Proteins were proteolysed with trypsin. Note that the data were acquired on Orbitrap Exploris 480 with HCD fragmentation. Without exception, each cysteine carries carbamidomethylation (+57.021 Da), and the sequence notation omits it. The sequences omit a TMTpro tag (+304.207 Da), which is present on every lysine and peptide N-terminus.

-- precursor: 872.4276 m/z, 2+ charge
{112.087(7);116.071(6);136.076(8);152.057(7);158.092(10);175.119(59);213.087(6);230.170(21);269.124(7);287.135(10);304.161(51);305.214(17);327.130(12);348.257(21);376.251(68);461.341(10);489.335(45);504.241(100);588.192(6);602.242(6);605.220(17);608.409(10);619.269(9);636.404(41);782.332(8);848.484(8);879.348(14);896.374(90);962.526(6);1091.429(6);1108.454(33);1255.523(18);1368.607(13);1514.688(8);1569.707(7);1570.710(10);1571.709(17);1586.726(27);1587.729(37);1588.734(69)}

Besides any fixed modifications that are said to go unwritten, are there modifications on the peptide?
No, nothing to report.

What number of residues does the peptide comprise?
Residues: 12.

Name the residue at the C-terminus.
Arginine, i.e. R.

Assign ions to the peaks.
[(175.119, "y1"), (304.161, "y2"), (504.241, "y4"), (619.269, "y5"), (782.332, "y6"), (896.374, "y7"), (1108.454, "y9"), (1255.523, "y10"), (1368.607, "y11"), (376.251, "b1"), (489.335, "b2"), (636.404, "b3"), (848.484, "b5"), (962.526, "b6"), (158.092, "y1-NH3"), (287.135, "y2-NH3"), (602.242, "y5-NH3"), (879.348, "y7-NH3"), (1091.429, "y9-NH3"), (348.257, "a1"), (461.341, "a2"), (608.409, "a3"), (213.087, "int(PD)"), (327.130, "int(PDN)"), (605.220, "int(PDNYD)"), (112.087, "imm R-NH3"), (136.076, "imm Y"), (305.214, "whole tag")]

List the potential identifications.
AIFPDNYDAEER, probability 99%

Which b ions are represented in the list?
b1, b2, b3, b5 and b6.